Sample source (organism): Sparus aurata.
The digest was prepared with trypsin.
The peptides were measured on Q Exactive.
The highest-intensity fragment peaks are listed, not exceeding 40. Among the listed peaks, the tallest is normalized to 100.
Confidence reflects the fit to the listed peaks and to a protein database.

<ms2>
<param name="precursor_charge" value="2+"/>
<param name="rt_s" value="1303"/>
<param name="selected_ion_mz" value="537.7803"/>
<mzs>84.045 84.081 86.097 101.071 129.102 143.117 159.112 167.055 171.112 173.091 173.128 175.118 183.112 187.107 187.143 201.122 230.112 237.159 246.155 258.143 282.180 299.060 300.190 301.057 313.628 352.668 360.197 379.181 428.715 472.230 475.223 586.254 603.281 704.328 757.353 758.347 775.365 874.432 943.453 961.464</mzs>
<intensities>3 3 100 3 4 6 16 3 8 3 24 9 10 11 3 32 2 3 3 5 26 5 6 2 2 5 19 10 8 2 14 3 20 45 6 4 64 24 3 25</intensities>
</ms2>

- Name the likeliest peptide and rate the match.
  - ISVATQDNAR (almost certain)

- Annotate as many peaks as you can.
  175.118 y1 +R, 246.155 y2 +A, 360.197 y3 +N, 475.223 y4 +D, 603.281 y5 +Q, 704.328 y6 +T, 352.668 y6^2, 775.365 y7 +A, 874.432 y8 +V, 961.464 y9 +S, 201.122 b2 +IS, 300.190 b3 +V, 586.254 y5-17, 757.353 y7-18, 379.181 y7-18^2, 428.715 y8-18^2, 943.453 y9-18, 472.230 y9-18^2, 183.112 b2-18, 282.180 b3-18, 173.128 a2, 143.117 internal VA-28, 159.112 internal SV-28, 171.112 internal VA, 173.091 internal AT, 187.107 internal SV, 230.112 internal TQ, 258.143 internal SVA, 84.045 Q-17 immonium, 86.097 L/I immonium, 101.071 Q immonium

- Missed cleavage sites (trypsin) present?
  No, none.

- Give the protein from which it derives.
  Keratin 97 (LOC115578798, A0A671TRP5), residues 128 to 137.

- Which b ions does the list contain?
  b2 and b3.

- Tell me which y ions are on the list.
  y1, y2, y3, y4, y5, y6, y7, y8 and y9.